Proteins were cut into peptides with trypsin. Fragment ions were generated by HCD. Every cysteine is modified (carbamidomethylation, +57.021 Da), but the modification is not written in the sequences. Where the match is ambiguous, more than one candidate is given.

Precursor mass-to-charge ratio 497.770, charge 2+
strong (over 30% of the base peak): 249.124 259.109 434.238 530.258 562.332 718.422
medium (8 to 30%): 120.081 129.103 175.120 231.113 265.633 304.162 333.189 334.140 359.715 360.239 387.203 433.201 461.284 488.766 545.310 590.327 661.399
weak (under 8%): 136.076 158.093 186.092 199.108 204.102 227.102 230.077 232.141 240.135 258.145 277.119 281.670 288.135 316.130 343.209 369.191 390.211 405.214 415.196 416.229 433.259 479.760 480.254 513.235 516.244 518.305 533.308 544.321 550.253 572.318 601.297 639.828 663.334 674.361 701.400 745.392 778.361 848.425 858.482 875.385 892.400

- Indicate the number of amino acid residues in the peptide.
  Number of residues: 9.

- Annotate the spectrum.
  immonium F (120.081), y1-H2O+ (129.103), int. GVT-H2O (240.135), a2+ (249.124), int. GVT (258.145), b2-H2O+ (259.109), b2+ (277.119), y5++ (281.670), b3-H2O+ (316.130), b3+ (334.140), y3-NH3+ (343.209), y7++ (359.715), y3+ (360.239), int. FGVT (405.214), b4-H2O+ (415.196), int. TTGR (416.229), y4+ (461.284), parent-H2O++ (488.766), b5-H2O+ (516.244), y5-H2O+ (544.321), y5-NH3+ (545.310), y5+ (562.332), y6+ (661.399), y7-NH3+ (701.400), y7+ (718.422), b8+ (848.425)

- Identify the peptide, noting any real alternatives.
  EFGVTTGRK (confidence 99%)